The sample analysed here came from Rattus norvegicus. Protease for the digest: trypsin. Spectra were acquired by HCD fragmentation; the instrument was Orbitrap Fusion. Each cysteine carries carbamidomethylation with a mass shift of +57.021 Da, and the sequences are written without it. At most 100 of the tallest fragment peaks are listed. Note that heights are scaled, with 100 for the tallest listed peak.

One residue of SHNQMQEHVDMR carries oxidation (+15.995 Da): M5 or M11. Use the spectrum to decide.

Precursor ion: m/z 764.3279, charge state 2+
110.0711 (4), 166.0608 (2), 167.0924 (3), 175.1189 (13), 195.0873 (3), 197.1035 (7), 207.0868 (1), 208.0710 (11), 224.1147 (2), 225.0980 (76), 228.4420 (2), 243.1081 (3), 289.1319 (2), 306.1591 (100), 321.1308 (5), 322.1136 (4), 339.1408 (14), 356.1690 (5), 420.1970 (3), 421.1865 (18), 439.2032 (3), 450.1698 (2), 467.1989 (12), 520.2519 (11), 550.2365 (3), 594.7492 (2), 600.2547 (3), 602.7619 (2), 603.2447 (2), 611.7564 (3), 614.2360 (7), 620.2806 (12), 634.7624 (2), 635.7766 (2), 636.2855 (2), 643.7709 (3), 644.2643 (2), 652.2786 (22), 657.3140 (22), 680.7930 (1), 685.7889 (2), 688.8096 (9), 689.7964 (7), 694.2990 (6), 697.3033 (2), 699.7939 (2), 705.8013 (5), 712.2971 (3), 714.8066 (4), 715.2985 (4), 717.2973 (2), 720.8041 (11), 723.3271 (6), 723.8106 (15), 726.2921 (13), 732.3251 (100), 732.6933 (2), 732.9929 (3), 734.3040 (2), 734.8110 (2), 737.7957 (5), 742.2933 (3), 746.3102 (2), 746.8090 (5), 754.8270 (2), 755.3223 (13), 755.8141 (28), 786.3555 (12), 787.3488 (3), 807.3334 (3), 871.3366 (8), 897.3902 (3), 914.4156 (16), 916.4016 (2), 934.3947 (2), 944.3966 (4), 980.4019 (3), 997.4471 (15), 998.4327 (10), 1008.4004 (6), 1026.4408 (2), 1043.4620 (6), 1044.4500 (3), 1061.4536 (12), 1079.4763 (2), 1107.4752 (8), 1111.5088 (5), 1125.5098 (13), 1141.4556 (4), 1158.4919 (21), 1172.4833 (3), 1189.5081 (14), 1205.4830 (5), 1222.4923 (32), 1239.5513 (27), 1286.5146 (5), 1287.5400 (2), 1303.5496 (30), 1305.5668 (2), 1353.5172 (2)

site: M5 | peptide: SHNQM(+15.99)QEHVDMR. It is M5, and not M11, that fits y(2) at 306.1591, y(5) at 657.3140 and b(10) at 1222.4923.

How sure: high, 99%
Identified fragments: 110.0711 = immonium H, 175.1189 = y(1), 197.1035 = a(2), 207.0868 = b(2)-H2O, 225.0980 = b(2), 243.1081 = internal NQ, 289.1319 = y(2)-NH3, 306.1591 = y(2), 321.1308 = b(3)-H2O, 322.1136 = b(3)-NH3, 339.1408 = b(3), 421.1865 = y(3), 439.2032 = a(4), 450.1698 = b(4)-NH3, 467.1989 = b(4), 520.2519 = y(4), 550.2365 = b(5)-CH4SO, 614.2360 = b(5), 620.2806 = y(10)-CH4SO^2, 643.7709 = y(10)-NH3^2, 652.2786 = y(10)^2, 657.3140 = y(5), 688.8096 = y(11)-CH4SO^2, 712.2971 = y(11)-NH3^2, 720.8041 = y(11)^2, 732.3251 = precursor-CH4SO^2, 742.2933 = b(6), 755.3223 = precursor-H2O^2, 755.8141 = precursor-NH3^2, 786.3555 = y(6), 807.3334 = b(7)-CH4SO, 871.3366 = b(7), 897.3902 = y(7)-NH3, 914.4156 = y(7), 944.3966 = b(8)-CH4SO, 980.4019 = a(8), 997.4471 = y(8)-CH4SO, 1008.4004 = b(8), 1043.4620 = b(9)-CH4SO, 1061.4536 = y(8), 1125.5098 = y(9)-CH4SO, 1158.4919 = b(10)-CH4SO, 1172.4833 = y(9)-NH3, 1189.5081 = y(9), 1222.4923 = b(10), 1239.5513 = y(10)-CH4SO, 1286.5146 = y(10)-NH3, 1303.5496 = y(10)